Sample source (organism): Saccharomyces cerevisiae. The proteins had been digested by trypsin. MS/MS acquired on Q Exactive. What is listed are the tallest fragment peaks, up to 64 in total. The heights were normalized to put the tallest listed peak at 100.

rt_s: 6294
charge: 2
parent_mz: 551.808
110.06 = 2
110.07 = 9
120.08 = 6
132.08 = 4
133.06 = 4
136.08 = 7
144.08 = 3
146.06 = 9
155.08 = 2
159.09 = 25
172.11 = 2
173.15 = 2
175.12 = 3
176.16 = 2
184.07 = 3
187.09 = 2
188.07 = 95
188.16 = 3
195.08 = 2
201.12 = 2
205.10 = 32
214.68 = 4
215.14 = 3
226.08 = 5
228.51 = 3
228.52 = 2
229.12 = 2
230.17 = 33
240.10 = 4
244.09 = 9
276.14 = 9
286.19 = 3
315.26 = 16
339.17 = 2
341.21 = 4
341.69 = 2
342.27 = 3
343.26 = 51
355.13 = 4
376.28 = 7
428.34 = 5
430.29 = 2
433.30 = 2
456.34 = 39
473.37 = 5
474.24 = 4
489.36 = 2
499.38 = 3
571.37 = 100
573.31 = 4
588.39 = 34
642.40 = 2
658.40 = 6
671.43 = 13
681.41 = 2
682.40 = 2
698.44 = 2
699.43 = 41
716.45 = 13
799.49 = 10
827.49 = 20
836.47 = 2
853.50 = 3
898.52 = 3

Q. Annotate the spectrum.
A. y1 +W at 205.10; y2 +A at 276.14; b1 +[TMT6plex]-I at 343.26; b2 +I at 456.34; b3 +D at 571.37; b4 +Q at 699.43; b5 +Q at 827.49; b6 +A at 898.52; y1-H2O at 187.09; b4-H2O at 681.41; b4-NH3 at 682.40; a1 at 315.26; a2 at 428.34; a4 at 671.43; a5 at 799.49; int(ID-CO) at 201.12; int(ID) at 229.12; int(DQ) at 244.09; immonium W at 159.09; tag ion at 230.17

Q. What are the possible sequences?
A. [TMT6plex]-IIDQQAW (prob. 98%)